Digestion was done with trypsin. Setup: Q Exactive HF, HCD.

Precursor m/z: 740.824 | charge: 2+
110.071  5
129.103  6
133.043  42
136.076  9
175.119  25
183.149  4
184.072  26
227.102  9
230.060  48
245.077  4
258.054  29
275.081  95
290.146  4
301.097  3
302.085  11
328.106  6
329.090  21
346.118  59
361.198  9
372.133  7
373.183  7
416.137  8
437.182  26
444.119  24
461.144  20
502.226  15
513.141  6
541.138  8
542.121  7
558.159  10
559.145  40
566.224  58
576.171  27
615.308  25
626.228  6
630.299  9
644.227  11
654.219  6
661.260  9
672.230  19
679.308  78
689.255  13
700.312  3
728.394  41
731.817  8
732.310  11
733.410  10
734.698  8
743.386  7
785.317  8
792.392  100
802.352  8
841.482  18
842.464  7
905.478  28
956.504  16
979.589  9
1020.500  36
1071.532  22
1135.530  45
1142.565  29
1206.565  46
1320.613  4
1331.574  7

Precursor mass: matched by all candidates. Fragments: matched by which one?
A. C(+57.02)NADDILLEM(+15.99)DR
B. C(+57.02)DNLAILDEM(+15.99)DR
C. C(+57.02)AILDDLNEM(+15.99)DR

Answer: A
The b and y ion matches total 16 for A, 5 for B and 5 for C.

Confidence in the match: 99%
Annotation: a1+ (133.04), y1+ (175.12), b2-NH3+ (258.05), b2+ (275.08), y2+ (290.15), b3-H2O+ (328.11), b3-NH3+ (329.09), b3+ (346.12), y3-CH4SO+ (373.18), y3+ (437.18), b4-NH3+ (444.12), b4+ (461.14), y4-CH4SO+ (502.23), b5-H2O+ (558.16), b5-NH3+ (559.15), y4+ (566.22), b5+ (576.17), y5-CH4SO+ (615.31), a6+ (661.26), b6-NH3+ (672.23), y5+ (679.31), b6+ (689.26), y6-CH4SO+ (728.39), p-H2O++ (731.82), p-NH3++ (732.31), b7-NH3+ (785.32), y6+ (792.39), y7-CH4SO+ (841.48), y7+ (905.48), y8-CH4SO+ (956.50), y8+ (1020.50), y9-CH4SO+ (1071.53), y9+ (1135.53), y10-CH4SO+ (1142.57), y10+ (1206.57), y11+ (1320.61)